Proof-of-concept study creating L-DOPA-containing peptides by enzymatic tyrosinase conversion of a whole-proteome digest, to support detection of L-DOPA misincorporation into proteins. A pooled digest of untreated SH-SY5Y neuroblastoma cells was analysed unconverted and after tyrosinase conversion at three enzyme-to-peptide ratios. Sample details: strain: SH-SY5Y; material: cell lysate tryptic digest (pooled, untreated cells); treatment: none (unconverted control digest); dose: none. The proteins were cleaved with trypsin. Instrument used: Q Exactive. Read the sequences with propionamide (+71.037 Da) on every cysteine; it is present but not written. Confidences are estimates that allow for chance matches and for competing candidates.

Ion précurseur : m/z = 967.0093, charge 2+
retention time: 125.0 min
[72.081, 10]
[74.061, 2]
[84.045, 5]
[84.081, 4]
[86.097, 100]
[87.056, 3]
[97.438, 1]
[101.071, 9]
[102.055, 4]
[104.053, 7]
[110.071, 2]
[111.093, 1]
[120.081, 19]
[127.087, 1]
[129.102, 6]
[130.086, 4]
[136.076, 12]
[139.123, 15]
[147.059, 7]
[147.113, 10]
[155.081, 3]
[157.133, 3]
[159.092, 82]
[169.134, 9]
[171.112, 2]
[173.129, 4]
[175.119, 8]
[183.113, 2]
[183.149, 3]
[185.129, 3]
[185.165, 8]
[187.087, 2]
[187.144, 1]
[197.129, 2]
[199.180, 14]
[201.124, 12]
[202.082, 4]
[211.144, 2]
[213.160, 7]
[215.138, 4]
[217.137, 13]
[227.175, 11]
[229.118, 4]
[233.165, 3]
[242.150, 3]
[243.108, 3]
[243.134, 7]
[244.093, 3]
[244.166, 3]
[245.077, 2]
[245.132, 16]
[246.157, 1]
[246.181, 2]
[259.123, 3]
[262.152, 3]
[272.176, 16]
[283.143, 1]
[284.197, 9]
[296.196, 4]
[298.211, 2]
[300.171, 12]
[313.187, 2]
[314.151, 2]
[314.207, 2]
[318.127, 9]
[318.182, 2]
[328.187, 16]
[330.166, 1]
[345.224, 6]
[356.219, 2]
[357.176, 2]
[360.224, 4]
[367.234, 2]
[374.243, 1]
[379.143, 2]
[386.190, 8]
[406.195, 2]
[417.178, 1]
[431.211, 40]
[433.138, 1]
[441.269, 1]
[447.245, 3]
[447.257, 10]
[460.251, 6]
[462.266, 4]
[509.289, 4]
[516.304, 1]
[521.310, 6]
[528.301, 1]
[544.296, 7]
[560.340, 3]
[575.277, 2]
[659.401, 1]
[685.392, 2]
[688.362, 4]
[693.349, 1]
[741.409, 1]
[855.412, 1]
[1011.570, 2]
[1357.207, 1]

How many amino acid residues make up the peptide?
Its length is 16 residues.

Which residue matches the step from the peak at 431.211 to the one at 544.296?
Taking the difference yields 113.085, in agreement with leucine or isoleucine (L/I), residue mass 113.084.

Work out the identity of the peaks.
175.119 y1 +R
246.157 y2 +A
345.224 y3 +V
460.251 y4 +D
575.277 y5 +D
688.362 y6 +L
245.132 b2 +LM
431.211 b3 +W
544.296 b4 +L
217.137 a2
516.304 a4
171.112 VA internal
183.149 PL-CO internal
199.180 LL-CO internal
201.124 LD-CO internal
211.144 PL internal
227.175 LL internal
229.118 LD internal
272.176 WL-CO internal
300.171 WL internal
318.127 MW internal
318.182 LFG internal
379.143 FGC internal
72.081 imm(V)
86.097 imm(L/I)
104.053 imm(M)
120.081 imm(F)
159.092 imm(W)

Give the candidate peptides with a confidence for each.
LMWLFGCPLLLDDVAR, confident, 99%

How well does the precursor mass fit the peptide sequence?
Theoretical m/z 967.0074; mass error +2.0 ppm.

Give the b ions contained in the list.
b2, b3 and b4.

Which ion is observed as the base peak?
At m/z 86.097 the ion is imm(L/I), which denotes the immonium ion of leucine or isoleucine.

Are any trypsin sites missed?
Missed cleavages: none.